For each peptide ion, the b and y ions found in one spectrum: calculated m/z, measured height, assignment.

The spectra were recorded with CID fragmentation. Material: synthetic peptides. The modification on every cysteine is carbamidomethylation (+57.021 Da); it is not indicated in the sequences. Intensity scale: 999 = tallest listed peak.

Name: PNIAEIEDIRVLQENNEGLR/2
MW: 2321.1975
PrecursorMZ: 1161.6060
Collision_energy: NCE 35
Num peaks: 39
345.224 90 y3
396.224 30 b4
474.267 30 y4
525.267 120 b5
588.310 30 y5
625.841 10 b11²⁺
638.351 90 b6
664.357 40 y11²⁺
702.353 270 y6
720.900 929 y12²⁺
767.393 60 b7
778.413 220 y13²⁺
810.933 20 b14²⁺
831.396 80 y7
842.934 20 y14²⁺
882.420 490 b8
899.476 410 y15²⁺
959.454 120 y8
963.998 40 y16²⁺
989.497 20 b17²⁺
995.504 30 b9
999.516 50 y17²⁺
1018.008 20 b18²⁺
1056.058 70 y18²⁺
1072.538 180 y9
1074.550 30 b19²⁺
1113.080 40 y19²⁺
1151.605 80 b10
1171.607 170 y10
1250.674 60 b11
1327.708 30 y11
1363.758 80 b12
1440.792 999 y12
1491.817 50 b13
1555.819 70 y13
1620.859 220 b14
1734.902 50 b15
1848.945 40 b16
1977.988 130 b17

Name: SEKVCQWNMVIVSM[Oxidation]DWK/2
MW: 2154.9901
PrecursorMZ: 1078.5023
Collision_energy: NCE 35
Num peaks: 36
333.192 269 y2
345.177 38 b3
444.245 192 b4
448.219 115 y3
595.254 154 y4
604.276 154 b5
619.799 77 y10²⁺
682.286 999 y5
688.328 115 b11²⁺
732.334 154 b6
737.863 77 b12²⁺
776.868 77 y12²⁺
781.355 692 y6
854.896 77 b14²⁺
856.883 77 y13²⁺
894.439 884 y7
906.418 154 y14²⁺
912.410 38 b15²⁺
918.414 269 b7
970.465 500 y15²⁺
993.507 500 y8
1005.450 154 b16²⁺
1032.457 269 b8
1034.986 461 y16²⁺
1124.548 230 y9
1163.497 192 b9
1238.591 384 y10
1262.566 577 b10
1375.650 500 b11
1424.670 346 y11
1474.718 768 b12
1552.729 115 y12
1561.750 77 b13
1712.759 461 y13
1811.828 192 y14
1823.812 615 b15

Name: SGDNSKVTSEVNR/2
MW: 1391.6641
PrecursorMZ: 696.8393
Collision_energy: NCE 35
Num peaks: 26
289.162 70 y2
295.132 20 b6²⁺
374.131 10 b4
388.230 80 y3
461.163 90 b5
466.762 30 y8²⁺
510.278 40 y9²⁺
517.273 140 y4
552.762 40 b11²⁺
567.299 689 y10²⁺
589.258 240 b6
604.305 310 y5
609.784 10 b12²⁺
624.813 220 y11²⁺
653.323 160 y12²⁺
688.326 500 b7
705.353 729 y6
789.374 190 b8
804.421 999 y7
876.406 20 b9
932.516 210 y8
1005.448 130 b10
1019.548 110 y9
1104.517 140 b11
1133.591 20 y10
1218.560 20 b12